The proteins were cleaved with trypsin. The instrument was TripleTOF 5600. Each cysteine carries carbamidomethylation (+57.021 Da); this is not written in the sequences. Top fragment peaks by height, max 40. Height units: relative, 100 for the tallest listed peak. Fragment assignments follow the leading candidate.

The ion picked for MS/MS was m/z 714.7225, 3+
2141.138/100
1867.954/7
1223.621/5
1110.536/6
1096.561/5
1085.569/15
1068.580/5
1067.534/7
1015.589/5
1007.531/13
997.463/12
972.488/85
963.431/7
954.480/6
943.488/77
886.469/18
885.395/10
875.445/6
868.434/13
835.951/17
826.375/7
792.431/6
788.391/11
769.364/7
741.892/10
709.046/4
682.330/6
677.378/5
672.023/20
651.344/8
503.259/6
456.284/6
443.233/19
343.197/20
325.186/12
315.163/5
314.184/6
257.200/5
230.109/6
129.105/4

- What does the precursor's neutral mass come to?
  The neutral mass is 2141.146 Da, from (m/z − 1.00728) × 3.

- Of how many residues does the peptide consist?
  It has 19 residues.

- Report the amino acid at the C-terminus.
  Arginine, R.

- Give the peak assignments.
  503.259 = y5, 788.391 = y7 +ER, 443.233 = y8++ +P, 677.378 = y12++, 741.892 = y13++ +E, 792.431 = y14++ +T, 835.951 = y15++ +S, 886.469 = y16++ +T, 943.488 = y17++ +N, 1007.531 = y18++ +K, 672.023 = y18+++, 257.200 = b2 +KK, 1015.589 = b9, 868.434 = y8-NH3, 997.463 = y9-NH3, 1110.536 = y10-NH3, 1223.621 = y11-NH3, 1867.954 = y17-H2O, 709.046 = precursor-NH3+++

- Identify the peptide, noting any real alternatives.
    KKNTSTELIIEPERPSSGR, 99%